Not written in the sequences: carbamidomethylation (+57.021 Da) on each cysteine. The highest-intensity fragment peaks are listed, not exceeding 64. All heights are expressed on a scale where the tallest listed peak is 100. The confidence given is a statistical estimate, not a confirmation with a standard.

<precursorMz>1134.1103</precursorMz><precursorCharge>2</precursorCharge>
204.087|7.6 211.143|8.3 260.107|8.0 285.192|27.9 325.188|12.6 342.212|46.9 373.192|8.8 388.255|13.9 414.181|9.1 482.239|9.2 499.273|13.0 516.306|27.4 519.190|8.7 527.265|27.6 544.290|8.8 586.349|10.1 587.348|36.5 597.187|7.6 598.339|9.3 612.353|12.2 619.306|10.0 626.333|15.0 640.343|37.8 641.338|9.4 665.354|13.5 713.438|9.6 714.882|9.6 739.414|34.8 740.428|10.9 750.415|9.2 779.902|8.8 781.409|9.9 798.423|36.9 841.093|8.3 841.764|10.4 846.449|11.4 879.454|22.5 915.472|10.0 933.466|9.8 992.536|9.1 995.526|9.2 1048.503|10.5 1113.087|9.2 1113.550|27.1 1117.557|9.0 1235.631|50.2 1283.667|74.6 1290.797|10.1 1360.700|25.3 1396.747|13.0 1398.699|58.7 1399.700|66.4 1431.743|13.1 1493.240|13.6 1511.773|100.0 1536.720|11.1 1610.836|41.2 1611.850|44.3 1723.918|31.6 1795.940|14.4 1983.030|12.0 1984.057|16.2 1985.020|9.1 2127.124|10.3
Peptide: [Carbamyl]-LKGMALVLYNEIEYAQAAVK
Confidence in the match: 95%
Modifications: carbamylation on the N-terminus
Molecular formula: C103H167N25O30S
Mass error: +1.3 ppm
Matched intensity: 57%
Protein: Msx2-interacting protein (SPEN, Q96T58)
Protein positions: 551-570
Organism: Homo sapiens
Residues whose order the peaks leave open: L1-K2, M4-A5, N10-E11, A17-K20
Matched peaks:
internal-GMA: 260.107
b2: 285.192
b3-NH3: 325.188
b3: 342.212
internal-GMAL: 373.192
y4: 388.255
y5: 516.306
b5-NH3: 527.265
b5: 544.290
y6: 587.348
b6-NH3: 640.343
b7-NH3: 739.414
y7: 750.415
y8: 879.454
y9: 992.536
y11: 1235.631
y12: 1398.699
y12 isotope: 1399.700
y13: 1511.773
y14: 1610.836
y14 isotope: 1611.850
y15: 1723.918
y18: 1983.030

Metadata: Sample source (organism): Homo sapiens. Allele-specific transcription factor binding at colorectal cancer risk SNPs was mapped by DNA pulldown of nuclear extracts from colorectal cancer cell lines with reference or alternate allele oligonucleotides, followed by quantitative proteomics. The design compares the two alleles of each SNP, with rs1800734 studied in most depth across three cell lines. Sample details: strain: LoVo. Proteolysis: trypsin. Ion dissociation was performed by HCD.